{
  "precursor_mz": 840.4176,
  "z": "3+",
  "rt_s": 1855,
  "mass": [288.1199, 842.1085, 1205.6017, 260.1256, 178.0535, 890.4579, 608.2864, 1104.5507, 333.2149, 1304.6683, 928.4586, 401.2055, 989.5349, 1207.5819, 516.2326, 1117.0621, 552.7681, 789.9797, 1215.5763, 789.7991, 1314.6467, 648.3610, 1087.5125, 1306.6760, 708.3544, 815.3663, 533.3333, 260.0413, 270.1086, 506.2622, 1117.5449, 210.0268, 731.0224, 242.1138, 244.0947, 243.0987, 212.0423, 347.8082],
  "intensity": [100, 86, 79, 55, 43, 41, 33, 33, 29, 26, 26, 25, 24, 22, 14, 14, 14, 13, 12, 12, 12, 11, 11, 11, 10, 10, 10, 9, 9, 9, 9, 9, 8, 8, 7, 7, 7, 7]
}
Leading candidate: (cam)-TEIDKPSQMQVTDVQDNSISVK [45%] or TE(cam)IDKPSQMQVTDVQDNSISVK [25%]
The site of the modification is ambiguous.
Precursor neutral mass: 2518.231 Da
What each peak is, assuming the first: b2 at 288.1199, y11 at 1205.6017, a2 at 260.1256, y8 at 890.4579, b10(2+) at 608.2864, y10 at 1104.5507, y3 at 333.2149, y12 at 1304.6683, b3 at 401.2055, y9 at 989.5349, b4 at 516.2326, b10 at 1215.5763, b11 at 1314.6467, b9 at 1087.5125, b12(2+) at 708.3544, y5 at 533.3333, b2-H2O at 270.1086, internal-QD at 244.0947

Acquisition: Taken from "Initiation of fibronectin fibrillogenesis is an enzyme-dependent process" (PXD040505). This one is from Homo sapiens. Protein cleavage by trypsin. Fragmentation was carried out by HCD.